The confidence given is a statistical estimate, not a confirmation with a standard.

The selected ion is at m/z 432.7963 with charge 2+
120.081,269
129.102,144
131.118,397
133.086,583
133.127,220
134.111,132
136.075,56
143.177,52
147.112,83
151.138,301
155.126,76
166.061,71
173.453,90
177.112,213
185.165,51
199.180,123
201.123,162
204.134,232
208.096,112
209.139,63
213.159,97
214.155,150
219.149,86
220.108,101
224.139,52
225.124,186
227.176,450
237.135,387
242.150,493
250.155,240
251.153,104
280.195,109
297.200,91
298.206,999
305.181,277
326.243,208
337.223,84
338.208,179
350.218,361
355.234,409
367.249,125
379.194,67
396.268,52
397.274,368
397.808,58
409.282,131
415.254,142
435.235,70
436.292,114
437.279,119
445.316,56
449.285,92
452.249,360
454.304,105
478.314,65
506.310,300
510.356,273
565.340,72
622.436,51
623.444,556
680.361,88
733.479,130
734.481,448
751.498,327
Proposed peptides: {"IQLLVFK(+4.03)": "firm, 99%"}
Modifications: a SILAC label on K7
Precursor error: -0.2 ppm
Backbone bonds with an ion: 6 of 6
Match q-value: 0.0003
From protein: Eukaryotic translation initiation factor 3 subunit L (EIF3L, Q9Y262)
Residues: 488-494
Neutral mass: 863.578 Da
Order not shown by the fragments: none
Fragment annotation:
120.081,269 imm F
129.102,144 n/a
131.118,397 n/a
133.086,583 n/a
133.127,220 y1-H2O
134.111,132 y1-NH3
136.075,56 n/a
143.177,52 n/a
147.112,83 n/a
151.138,301 y1
155.126,76 n/a
166.061,71 n/a
173.453,90 n/a
177.112,213 n/a
185.165,51 internal-LV-CO
199.180,123 internal-LL-CO
201.123,162 n/a
204.134,232 n/a
208.096,112 n/a
209.139,63 n/a
213.159,97 internal-LV
214.155,150 a2
219.149,86 n/a
220.108,101 n/a
224.139,52 b2-H2O
225.124,186 b2-NH3
227.176,450 internal-LL
237.135,387 n/a
242.150,493 b2
250.155,240 n/a
251.153,104 n/a
280.195,109 y2-H2O
297.200,91 n/a
298.206,999 y2
305.181,277 n/a
326.243,208 internal-LLV
337.223,84 b3-H2O
338.208,179 b3-NH3
350.218,361 n/a
355.234,409 b3
367.249,125 n/a
379.194,67 n/a
396.268,52 n/a
397.274,368 y3
397.808,58 n/a
409.282,131 n/a
415.254,142 n/a
435.235,70 n/a
436.292,114 n/a
437.279,119 n/a
445.316,56 n/a
449.285,92 n/a
452.249,360 n/a
454.304,105 internal-QLLV
478.314,65 n/a
506.310,300 n/a
510.356,273 y4
565.340,72 n/a
622.436,51 n/a
623.444,556 y5
680.361,88 n/a
733.479,130 n/a
734.481,448 y6-NH3
751.498,327 y6

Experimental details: Derived from Homo sapiens. Recorded for this sample: strain: HEK293T; material: cells; extract: FLAG pull-down of PP7-tagged RNA. The sample was digested using trypsin. The peptide ions were fragmented by HCD; the mass spectrometer was Orbitrap Fusion.